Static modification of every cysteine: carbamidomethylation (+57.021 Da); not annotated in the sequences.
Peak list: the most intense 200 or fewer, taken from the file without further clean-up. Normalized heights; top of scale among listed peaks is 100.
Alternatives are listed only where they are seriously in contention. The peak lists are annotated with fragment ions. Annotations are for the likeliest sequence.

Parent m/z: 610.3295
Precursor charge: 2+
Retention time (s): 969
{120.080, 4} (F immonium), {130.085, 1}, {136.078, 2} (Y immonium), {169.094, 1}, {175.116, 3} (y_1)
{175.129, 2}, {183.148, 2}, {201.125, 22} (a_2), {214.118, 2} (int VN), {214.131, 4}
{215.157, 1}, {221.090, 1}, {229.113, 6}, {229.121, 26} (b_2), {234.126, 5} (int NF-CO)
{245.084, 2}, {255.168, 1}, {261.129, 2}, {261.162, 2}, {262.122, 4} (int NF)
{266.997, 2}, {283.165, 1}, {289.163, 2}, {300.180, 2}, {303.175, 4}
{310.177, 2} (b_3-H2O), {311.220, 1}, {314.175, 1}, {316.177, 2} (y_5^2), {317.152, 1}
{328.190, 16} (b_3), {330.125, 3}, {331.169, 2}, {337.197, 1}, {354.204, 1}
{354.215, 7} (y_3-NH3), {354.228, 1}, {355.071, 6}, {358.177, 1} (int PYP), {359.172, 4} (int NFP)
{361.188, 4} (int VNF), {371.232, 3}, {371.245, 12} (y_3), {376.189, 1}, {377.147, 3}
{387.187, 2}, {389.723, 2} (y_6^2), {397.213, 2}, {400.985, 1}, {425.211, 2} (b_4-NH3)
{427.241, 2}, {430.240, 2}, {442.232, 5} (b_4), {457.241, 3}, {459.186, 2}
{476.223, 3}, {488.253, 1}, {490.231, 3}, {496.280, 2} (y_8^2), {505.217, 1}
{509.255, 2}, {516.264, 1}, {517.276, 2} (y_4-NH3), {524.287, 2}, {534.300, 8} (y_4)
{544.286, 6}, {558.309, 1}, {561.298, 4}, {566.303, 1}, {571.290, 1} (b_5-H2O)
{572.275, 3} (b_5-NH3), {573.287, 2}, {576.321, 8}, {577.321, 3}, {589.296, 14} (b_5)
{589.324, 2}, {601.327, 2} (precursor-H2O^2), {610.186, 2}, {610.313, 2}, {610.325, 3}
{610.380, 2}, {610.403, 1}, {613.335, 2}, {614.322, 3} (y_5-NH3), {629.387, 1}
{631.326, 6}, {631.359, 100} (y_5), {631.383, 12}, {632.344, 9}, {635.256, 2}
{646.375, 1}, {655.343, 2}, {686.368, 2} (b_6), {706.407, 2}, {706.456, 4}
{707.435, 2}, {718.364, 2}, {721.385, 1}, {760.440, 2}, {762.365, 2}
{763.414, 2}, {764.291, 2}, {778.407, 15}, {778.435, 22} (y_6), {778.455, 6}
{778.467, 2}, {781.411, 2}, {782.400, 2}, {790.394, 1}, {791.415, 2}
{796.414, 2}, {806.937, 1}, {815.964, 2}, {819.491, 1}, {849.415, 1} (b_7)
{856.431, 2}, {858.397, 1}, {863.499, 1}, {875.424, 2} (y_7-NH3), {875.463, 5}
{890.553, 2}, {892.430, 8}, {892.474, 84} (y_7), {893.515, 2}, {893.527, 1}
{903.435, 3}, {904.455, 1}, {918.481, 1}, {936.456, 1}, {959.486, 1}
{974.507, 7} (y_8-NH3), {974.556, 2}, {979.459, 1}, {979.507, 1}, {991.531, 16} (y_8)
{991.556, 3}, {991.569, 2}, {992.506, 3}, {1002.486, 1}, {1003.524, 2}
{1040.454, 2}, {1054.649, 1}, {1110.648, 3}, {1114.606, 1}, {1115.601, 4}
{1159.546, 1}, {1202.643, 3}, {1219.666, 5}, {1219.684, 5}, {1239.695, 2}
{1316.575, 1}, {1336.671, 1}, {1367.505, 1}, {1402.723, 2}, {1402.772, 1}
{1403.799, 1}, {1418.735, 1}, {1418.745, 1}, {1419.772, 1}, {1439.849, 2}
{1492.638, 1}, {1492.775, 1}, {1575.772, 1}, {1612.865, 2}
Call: DLVNFPYPVR 99%
Modifications: none; Calculated monoisotopic mass: 1218.6397 Da; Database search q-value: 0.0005; Protein match: ATP synthase subunit b (A0A0K0DU50); Residues the ladder does not order: D1-L2, P8-V9

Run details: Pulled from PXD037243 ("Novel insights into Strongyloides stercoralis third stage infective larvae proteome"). The material is from Strongyloides stercoralis. Sample details: material: infective third-stage larvae (iL3); time: 3 days agar plate culture; extract: RapiGest SF in TEAB lysate, tryptic digest. Cleavage enzyme: trypsin. Spectra were acquired on TripleTOF 5600.